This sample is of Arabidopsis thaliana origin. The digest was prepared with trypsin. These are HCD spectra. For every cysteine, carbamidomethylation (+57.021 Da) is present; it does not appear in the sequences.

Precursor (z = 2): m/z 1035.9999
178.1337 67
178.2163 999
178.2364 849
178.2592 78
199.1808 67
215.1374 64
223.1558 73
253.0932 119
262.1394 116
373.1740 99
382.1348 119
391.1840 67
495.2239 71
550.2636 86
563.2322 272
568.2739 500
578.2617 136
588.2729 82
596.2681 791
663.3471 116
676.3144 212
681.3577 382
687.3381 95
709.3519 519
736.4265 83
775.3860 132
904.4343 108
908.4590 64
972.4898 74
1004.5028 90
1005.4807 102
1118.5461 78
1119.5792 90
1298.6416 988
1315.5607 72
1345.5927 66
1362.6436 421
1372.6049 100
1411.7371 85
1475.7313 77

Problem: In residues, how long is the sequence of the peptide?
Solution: Residue count: 18.

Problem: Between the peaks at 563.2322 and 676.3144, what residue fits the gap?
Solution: Observed difference: 113.0822. Matching residue: leucine or isoleucine (L/I). Residue mass: 113.0841.

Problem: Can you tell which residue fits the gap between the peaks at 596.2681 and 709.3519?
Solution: The separation is 113.0838, consistent with leucine or isoleucine (L/I) at residue mass 113.0841.

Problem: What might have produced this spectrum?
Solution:
1) LTEDHIPM(ox)LTEVLGDEDK	99%

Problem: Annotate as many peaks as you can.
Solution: {"y(2)": 262.14, "y(3)": 391.18, "y(5)": 563.23, "y(6)": 676.31, "y(7)": 775.39, "y(8)": 904.43, "y(9)": 1005.48, "y(10)": 1118.55, "y(12)": 1362.64, "y(13)": 1475.73, "b(2)": 215.14, "b(5)": 596.27, "b(6)": 709.35, "y(3)-H2O": 373.17, "y(12)-CH4SO": 1298.64, "y(13)-CH4SO": 1411.74, "b(5)-H2O": 578.26, "a(5)": 568.27, "a(6)": 681.36, "internal-EDH": 382.13, "internal-EDHI": 495.22, "internal-PM(ox)LTE": 588.27, "internal-PM(ox)LTEV": 687.34}

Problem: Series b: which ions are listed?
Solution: b2, b5 and b6.